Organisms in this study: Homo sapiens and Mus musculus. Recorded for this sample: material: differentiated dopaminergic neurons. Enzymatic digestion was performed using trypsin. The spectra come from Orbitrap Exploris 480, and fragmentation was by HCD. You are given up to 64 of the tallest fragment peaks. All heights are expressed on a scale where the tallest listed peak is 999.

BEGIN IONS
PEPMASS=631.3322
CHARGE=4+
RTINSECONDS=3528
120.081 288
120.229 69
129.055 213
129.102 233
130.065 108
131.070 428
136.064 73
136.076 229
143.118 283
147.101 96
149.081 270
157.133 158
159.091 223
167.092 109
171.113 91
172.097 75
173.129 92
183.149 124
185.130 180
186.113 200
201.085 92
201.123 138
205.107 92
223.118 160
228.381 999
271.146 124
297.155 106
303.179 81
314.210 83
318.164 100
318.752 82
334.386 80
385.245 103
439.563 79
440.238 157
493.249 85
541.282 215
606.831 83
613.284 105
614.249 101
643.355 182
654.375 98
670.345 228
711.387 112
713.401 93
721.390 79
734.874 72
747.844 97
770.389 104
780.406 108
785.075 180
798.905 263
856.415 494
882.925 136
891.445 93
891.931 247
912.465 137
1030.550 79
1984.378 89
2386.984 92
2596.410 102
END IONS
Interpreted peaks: 143.118 [a2], 171.113 [b2], 271.146 [y5++], 303.179 [y3], 440.238 [y4], 541.282 [y5], 606.831 [b12++], 654.375 [y6], 711.387 [y7], 780.406 [y8-H2O], 912.465 [y9]
Plausible peptides:
1. GLSNAEREVGKALDGINSGITHAGR, probable, 90%
Mods: none; Formula: C104H176N36O37; Monoisotopic mass: 2521.2997 Da; Matched intensity: 15%; Bond coverage: 8 of 24; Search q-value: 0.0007; Protein's organism: Homo sapiens; Observed mass: 2521.300 Da; Residues the ladder does not order: G1-L2, S3-A12, L13-I16, N17-S18, A23-R25